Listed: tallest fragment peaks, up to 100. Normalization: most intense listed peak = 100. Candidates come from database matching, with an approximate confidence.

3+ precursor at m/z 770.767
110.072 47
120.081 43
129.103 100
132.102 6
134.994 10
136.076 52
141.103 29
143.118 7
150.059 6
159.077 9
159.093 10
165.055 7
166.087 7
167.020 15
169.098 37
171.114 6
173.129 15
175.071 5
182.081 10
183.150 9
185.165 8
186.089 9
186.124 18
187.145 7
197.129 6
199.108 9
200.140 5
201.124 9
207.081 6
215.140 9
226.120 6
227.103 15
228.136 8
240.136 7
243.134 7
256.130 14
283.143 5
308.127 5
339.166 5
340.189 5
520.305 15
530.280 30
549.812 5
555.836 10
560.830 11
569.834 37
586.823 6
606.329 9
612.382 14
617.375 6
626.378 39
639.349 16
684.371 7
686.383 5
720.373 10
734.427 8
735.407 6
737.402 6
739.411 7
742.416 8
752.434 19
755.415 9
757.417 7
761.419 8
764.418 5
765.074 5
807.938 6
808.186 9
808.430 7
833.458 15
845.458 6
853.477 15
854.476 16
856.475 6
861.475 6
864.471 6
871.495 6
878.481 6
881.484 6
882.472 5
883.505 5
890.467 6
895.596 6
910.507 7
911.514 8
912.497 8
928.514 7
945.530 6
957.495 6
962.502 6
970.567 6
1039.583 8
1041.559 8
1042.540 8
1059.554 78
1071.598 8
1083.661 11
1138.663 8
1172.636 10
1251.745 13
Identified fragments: y1 +M 150.06, y2 +G 207.08, y3 +T 308.13, y6 +GKL 606.33, y7 +N 720.37, y8 +L 833.46, y9 +E 962.50, y10 +P 1059.55, y10 2+ 530.28, y11 +I 1172.64, y11 2+ 586.82, y22 2+ 1071.60, b2 +PA 169.10, b3 +S 256.13, b8 684.37, b9 +A 755.42, b10 +V 854.48, b12 +GK 1039.58, b12 2+ 520.31, b13 +V 1138.66, b13 2+ 569.83, b14 +I 1251.75, b14 2+ 626.38, b4-H2O 339.17, b9-H2O 737.40, b13-H2O 2+ 560.83, b14-H2O 2+ 617.38, a2 141.10, a3 228.14, int. IPE 340.19, int. PELNGK 639.35
Best hit: PASTGAAKAVGKVIPELNGKLTGM
Match confidence: confident, 99%
Also possible: none
Modifications: none; Calculated mass: 2309.2777 Da; Intensity explained: 39%; Source protein: Glyceraldehyde-3-phosphate dehydrogenase (GAPDH, P04406); Taxon: Homo sapiens; Order taken from the database: P1-A2, T4-K8, G11-K12, G19-L21

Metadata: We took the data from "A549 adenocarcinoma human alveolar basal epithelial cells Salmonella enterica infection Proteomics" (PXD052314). Species in the dataset: Escherichia coli and Homo sapiens. The peptides were analyzed without enzymatic digestion. Setup: Orbitrap Exploris 480, HCD.